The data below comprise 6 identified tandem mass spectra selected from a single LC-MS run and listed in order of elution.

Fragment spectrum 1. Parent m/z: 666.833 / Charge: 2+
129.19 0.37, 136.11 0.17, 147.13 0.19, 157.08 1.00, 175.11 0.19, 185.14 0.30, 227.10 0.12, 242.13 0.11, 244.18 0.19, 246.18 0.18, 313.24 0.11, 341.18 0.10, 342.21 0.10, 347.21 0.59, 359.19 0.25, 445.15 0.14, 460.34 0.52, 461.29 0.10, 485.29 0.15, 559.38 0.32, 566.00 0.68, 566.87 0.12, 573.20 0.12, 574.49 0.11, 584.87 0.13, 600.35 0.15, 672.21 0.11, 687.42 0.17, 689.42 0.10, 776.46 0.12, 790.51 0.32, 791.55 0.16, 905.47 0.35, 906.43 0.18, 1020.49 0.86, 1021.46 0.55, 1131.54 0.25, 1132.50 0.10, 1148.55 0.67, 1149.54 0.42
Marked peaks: 175.11: y1, 246.18: y2, 347.21: y3, 460.34: y4, 559.38: y5, 687.42: y6, 790.51: y7, 905.47: y8, 1020.49: y9, 1148.55: y10, 185.14: b2, 313.24: b3, 1131.54: y10-NH3, 157.08: a2 or y1-H2O, 461.29: y4 M+1, 791.55: y7 M+1, 906.43: y8 M+1, 1021.46: y9 M+1, 1132.50: y10-NH3 M+1, 1149.54: y10 M+1
Assignment: AIQDDCQVITAR (90%)
Source protein: Vacuolar protein sorting-associated protein 51 homolog (VPS51, Q9UID3); Protein positions: 221-232; Species: Homo sapiens

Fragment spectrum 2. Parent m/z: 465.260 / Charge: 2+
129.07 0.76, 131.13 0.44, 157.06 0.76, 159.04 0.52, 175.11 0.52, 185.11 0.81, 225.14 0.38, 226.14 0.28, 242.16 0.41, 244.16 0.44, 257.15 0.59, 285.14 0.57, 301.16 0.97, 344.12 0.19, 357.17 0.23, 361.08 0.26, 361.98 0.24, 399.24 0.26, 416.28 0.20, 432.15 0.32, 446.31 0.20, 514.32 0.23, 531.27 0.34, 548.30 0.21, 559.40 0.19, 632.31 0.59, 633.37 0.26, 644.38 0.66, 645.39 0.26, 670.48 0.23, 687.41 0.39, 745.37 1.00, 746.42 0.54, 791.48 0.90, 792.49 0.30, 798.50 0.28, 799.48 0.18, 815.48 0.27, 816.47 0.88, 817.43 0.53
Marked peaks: 244.16: y2, 301.16: y3, 416.28: y4, 632.31: y6, 745.37: y7, 816.47: y8, 185.11: b2, 514.32: b5, 129.07: y1-H2O, 399.24: y4-NH3, 798.50: y8-H2O, 157.06: a2, 633.37: y6 M+1, 746.42: y7 M+1, 799.48: y8-H2O M+1, 817.43: y8 M+1
Assignment: IALCIDGPK (90%)
Source protein: FAST kinase domain-containing protein 3, mitochondrial (FASTKD3, Q14CZ7); Protein positions: 591-599; Species: Homo sapiens

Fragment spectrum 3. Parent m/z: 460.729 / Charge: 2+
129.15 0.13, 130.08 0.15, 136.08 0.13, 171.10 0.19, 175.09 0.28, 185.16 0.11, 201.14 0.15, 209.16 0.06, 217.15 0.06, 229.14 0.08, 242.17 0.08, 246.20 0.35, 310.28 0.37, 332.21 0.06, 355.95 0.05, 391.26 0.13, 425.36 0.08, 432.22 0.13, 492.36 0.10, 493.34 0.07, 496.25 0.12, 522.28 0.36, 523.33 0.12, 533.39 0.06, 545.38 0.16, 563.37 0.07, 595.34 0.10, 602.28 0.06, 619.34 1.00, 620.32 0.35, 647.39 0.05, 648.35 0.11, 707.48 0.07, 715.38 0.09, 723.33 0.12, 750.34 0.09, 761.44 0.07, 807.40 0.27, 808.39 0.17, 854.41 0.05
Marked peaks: 175.09: y1, 391.26: y3, 522.28: y4, 619.34: y5, 310.28: y5(2+), 750.34: y6, 807.40: y7, 171.10: b2, 602.28: y5-NH3, 523.33: y4 M+1, 620.32: y5 M+1, 808.39: y7 M+1
Assignment: LGMPMCLR (90%)
Source protein: Guanine nucleotide-binding protein subunit beta-like protein 1 (GNB1L, Q9BYB4); Protein positions: 162-169; Species: Homo sapiens

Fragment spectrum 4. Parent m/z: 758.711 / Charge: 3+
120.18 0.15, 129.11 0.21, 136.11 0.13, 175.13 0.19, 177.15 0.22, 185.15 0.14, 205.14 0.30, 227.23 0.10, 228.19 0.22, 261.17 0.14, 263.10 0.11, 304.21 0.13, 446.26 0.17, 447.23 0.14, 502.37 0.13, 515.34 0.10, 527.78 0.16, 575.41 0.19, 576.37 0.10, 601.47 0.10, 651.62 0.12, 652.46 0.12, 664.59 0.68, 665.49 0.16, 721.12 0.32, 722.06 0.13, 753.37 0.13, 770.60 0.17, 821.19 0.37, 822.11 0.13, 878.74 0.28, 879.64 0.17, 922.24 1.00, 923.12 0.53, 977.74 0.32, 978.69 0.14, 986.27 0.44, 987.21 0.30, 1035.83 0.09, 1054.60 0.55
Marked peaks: 175.13: y1, 446.26: y4, 575.41: y5, 664.59: y12(2+), 721.12: y13(2+), 770.60: y14(2+), 821.19: y15(2+), 878.74: y16(2+), 922.24: y17(2+), 986.27: y18(2+), 1035.83: y19(2+), 205.14: b2, 304.21: b3, 261.17: y2-NH3, 177.15: a2, 120.18: immonium F, 576.37: y5 M+1
Assignment: GFVQSDTVLPSPIRSDEPACR (90%)
Source protein: Palmitoyltransferase ZDHHC18 (ZDHHC18, Q9NUE0); Protein positions: 356-376; Species: Homo sapiens

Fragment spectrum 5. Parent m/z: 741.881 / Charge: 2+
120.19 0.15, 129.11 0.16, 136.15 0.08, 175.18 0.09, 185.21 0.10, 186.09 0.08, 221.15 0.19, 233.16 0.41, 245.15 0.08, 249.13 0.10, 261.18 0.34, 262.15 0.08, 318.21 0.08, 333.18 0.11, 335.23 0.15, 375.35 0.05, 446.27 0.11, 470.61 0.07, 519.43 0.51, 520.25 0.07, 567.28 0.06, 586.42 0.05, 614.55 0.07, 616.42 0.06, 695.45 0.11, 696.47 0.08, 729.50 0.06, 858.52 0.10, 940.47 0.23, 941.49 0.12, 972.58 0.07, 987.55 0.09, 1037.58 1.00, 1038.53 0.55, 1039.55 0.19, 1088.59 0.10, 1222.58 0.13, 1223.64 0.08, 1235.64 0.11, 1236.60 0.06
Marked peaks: 175.18: y1, 940.47: y8, 470.61: y8(2+), 1037.58: y9, 519.43: y9(2+), 1222.58: y11, 261.18: b2, 318.21: b3, 446.27: b4, 233.16: a2, 120.19: immonium F, 941.49: y8 M+1, 1038.53: y9 M+1, 1223.64: y11 M+1
Assignment: LFGQPPCAFVTFR (90%)
Source protein: tRNA (uracil-5-)-methyltransferase homolog A (TRMT2A, Q8IZ69); Protein positions: 105-117; Species: Homo sapiens

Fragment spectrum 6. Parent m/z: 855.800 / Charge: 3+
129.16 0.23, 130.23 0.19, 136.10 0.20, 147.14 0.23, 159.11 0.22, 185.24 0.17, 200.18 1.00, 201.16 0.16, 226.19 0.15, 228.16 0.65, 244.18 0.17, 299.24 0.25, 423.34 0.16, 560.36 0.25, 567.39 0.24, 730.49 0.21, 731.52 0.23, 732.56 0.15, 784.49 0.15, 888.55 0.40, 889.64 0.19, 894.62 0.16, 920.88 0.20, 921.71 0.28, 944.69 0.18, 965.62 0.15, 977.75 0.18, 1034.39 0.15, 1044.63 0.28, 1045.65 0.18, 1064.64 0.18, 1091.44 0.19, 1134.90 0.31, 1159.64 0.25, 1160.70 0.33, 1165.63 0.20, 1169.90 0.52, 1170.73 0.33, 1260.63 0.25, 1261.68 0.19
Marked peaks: 147.14: y1, 423.34: y3, 560.36: y4, 888.55: y7, 1044.63: y9, 1159.64: y10, 1260.63: y11, 920.88: y16(2+), 977.75: y17(2+), 1034.39: y18(2+), 1169.90: y21(2+), 228.16: b2, 299.24: b3, 965.62: b9, 1064.64: b10, 129.16: y1-H2O, 784.49: y6-NH3, 1160.70: y21-H2O(2+), 200.18: a2, 136.10: immonium Y, 889.64: y7 M+1, 1045.65: y9 M+1, 1261.68: y11 M+1
Assignment: NLASLLLHCVQLTDGVSQIHYIK (90%)
Source protein: tRNA (32-2'-O)-methyltransferase regulator THADA (THADA, Q6YHU6); Protein positions: 34-56; Species: Homo sapiens

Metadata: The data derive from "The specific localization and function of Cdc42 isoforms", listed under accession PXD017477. Sample source (organism): Homo sapiens. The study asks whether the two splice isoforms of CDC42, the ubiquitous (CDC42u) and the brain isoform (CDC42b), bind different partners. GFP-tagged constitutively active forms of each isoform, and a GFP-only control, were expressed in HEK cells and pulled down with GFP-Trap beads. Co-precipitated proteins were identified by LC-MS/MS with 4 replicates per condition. Recorded for this sample: strain: HEK; material: cell lysate; extract: GFP-Trap immunoprecipitation, on-bead trypsin/LysC digest; time: 2 days after transfection. The sample was digested using trypsin. MS/MS on Orbitrap Fusion, fragmentation by HCD. The fragment scans are low resolution (about ±0.5 m/z).